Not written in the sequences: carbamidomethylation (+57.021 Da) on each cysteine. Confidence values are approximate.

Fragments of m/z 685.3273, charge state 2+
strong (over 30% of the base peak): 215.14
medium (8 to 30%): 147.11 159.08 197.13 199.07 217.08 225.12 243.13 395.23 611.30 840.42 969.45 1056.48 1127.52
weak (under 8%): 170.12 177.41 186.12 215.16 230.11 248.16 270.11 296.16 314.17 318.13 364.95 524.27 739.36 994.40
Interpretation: EIASETQSEFTK
Confidence in the match: 0.99
Also possible: n/a
Chemical formula: C58H92N14O24
Calculated mass: 1368.6409 Da
Intensity explained: 85%
Bond coverage: 10 of 11
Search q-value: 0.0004
Neutral mass: 1368.640 Da
Cleavage: one end was not made by the enzyme
Order taken from the database: E1-I2
Peak labels: 147.11 y1, 248.16 y2, 395.23 y3, 524.27 y4, 611.30 y5, 739.36 y6, 840.42 y7, 969.45 y8, 1056.48 y9, 1127.52 y10, 243.13 b2, 314.17 b3, 225.12 b2-H2O, 296.16 b3-H2O, 215.14 a2, 159.08 internal-AS, 199.07 internal-SE-H2O, 217.08 internal-SE, 230.11 internal-TQ, 318.13 internal-SET

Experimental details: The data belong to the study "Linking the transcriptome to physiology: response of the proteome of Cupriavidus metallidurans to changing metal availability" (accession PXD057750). Biological source: Cupriavidus metallidurans CH34. Conditions of this sample: medium: Tris-buffered mineral salt medium with sodium gluconate. Peptides were generated by digestion with trypsin. MS2 spectra: HCD, acquired on Orbitrap Exploris 480.